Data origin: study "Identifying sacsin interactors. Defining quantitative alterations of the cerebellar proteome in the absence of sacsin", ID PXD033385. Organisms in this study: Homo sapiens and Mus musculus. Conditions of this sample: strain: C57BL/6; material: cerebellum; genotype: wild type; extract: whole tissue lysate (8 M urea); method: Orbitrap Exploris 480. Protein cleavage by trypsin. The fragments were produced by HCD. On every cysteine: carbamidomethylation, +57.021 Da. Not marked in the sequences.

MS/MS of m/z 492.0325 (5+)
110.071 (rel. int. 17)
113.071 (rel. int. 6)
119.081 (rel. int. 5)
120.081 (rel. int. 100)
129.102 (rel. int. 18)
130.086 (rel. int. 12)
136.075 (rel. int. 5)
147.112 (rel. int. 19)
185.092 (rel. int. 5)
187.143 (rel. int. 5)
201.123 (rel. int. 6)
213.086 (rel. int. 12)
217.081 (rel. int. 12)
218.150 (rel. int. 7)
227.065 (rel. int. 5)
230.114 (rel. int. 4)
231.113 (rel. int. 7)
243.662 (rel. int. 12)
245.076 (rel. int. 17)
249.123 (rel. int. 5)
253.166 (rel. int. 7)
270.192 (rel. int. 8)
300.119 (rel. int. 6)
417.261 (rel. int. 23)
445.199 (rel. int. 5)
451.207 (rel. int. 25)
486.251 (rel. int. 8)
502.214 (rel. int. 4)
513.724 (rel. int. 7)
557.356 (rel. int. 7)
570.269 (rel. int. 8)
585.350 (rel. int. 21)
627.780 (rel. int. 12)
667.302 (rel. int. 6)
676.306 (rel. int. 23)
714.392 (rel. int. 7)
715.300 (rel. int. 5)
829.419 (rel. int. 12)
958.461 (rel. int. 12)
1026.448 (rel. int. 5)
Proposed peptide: LRFPAEDEFPDLSSHNN[Deamidated]HMAK
Certainty: low, 60%
Could also be: LRFPAEDEFPDLSSHN[Deamidated]NHMAK (very low, 35%)
Positional isomers that this scan does not fully resolve.
Annotation for the leading candidate:
110.071 (rel. int. 17) <imm. H>
113.071 (rel. int. 6) <unknown>
119.081 (rel. int. 5) <unknown>
120.081 (rel. int. 100) <imm. F>
129.102 (rel. int. 18) <y1-18>
130.086 (rel. int. 12) <y1-17>
136.075 (rel. int. 5) <unknown>
147.112 (rel. int. 19) <y1>
185.092 (rel. int. 5) <int(PD-28)>
187.143 (rel. int. 5) <unknown>
201.123 (rel. int. 6) <y2-17>
213.086 (rel. int. 12) <int(PD)>
217.081 (rel. int. 12) <int(ED-28)>
218.150 (rel. int. 7) <y2>
227.065 (rel. int. 5) <int(ED-18)>
230.114 (rel. int. 4) <unknown>
231.113 (rel. int. 7) <unknown>
243.662 (rel. int. 12) <unknown>
245.076 (rel. int. 17) <int(ED)>
249.123 (rel. int. 5) <unknown>
253.166 (rel. int. 7) <b2-17>
270.192 (rel. int. 8) <b2>
300.119 (rel. int. 6) <unknown>
417.261 (rel. int. 23) <b3>
445.199 (rel. int. 5) <unknown>
451.207 (rel. int. 25) <y12^3>
486.251 (rel. int. 8) <y4>
502.214 (rel. int. 4) <unknown>
513.724 (rel. int. 7) <y9^2>
557.356 (rel. int. 7) <a5>
570.269 (rel. int. 8) <y10^2>
585.350 (rel. int. 21) <b5>
627.780 (rel. int. 12) <y11^2>
667.302 (rel. int. 6) <y12-18^2>
676.306 (rel. int. 23) <y12^2>
714.392 (rel. int. 7) <b6>
715.300 (rel. int. 5) <unknown>
829.419 (rel. int. 12) <b7>
958.461 (rel. int. 12) <b8>
1026.448 (rel. int. 5) <y9>